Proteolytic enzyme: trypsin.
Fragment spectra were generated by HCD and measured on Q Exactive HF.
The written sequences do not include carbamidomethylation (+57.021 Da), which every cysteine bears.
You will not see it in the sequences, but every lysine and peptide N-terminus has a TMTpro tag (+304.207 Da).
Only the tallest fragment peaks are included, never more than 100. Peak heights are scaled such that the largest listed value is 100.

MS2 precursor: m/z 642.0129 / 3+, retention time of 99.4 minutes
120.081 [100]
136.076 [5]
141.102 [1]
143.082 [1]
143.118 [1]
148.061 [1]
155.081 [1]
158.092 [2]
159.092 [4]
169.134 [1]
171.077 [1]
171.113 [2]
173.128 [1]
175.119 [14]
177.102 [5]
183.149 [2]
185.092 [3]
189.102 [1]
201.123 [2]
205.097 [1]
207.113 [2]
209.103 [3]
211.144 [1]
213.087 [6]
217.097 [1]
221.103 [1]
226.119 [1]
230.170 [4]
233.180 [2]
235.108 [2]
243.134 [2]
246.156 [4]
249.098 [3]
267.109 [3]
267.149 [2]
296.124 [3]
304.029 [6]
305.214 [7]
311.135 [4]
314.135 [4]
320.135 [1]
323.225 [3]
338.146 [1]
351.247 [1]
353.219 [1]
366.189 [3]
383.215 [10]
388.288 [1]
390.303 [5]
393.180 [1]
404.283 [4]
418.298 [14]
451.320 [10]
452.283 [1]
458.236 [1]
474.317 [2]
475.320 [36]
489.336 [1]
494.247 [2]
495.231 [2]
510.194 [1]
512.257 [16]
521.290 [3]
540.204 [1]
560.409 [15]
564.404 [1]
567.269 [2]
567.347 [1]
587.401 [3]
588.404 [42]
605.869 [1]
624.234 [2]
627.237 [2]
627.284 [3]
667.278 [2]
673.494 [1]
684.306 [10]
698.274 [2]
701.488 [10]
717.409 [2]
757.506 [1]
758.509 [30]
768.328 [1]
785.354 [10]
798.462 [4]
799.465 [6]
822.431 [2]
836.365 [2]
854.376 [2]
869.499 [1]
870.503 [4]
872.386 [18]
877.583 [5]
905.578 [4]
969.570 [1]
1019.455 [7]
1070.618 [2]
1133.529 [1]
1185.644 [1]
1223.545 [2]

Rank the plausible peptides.
LGILGFFSTGDEHAR
P(correct): 99%

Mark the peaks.
imm. F at 120.081, b3 at 588.404, b2 at 475.320, b5 at 758.509, y8 at 872.386, y4 at 512.257, a3 at 560.409, b1 at 418.298, y1 at 175.119, y6 at 684.306, y7 at 785.354, b4 at 701.488, y3 at 383.215, y9 at 1019.455, intact tag at 305.214, a1 at 390.303, int. GF-CO at 177.102, a6 at 877.583, y2 at 246.156, b6 at 905.578, int. EH at 267.109, y5 at 627.284, int. EH-H2O at 249.098, y3-NH3 at 366.189, int. HA at 209.103, y1-NH3 at 158.092, y4-H2O at 494.247, int. GI at 171.113, y11 at 1223.545, int. FS-CO at 207.113, y6-NH3 at 667.278, y8-H2O at 854.376, y4-NH3 at 495.231, int. FS at 235.108, int. FS-H2O at 217.097, y7²⁺ at 393.180, int. EHA at 338.146, a4 at 673.494, int. EHA-H2O at 320.135, int. GI-CO at 143.118, int. GF at 205.097, y7-NH3 at 768.328

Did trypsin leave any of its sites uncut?
No, none.

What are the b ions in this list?
b1, b2, b3, b4, b5 and b6.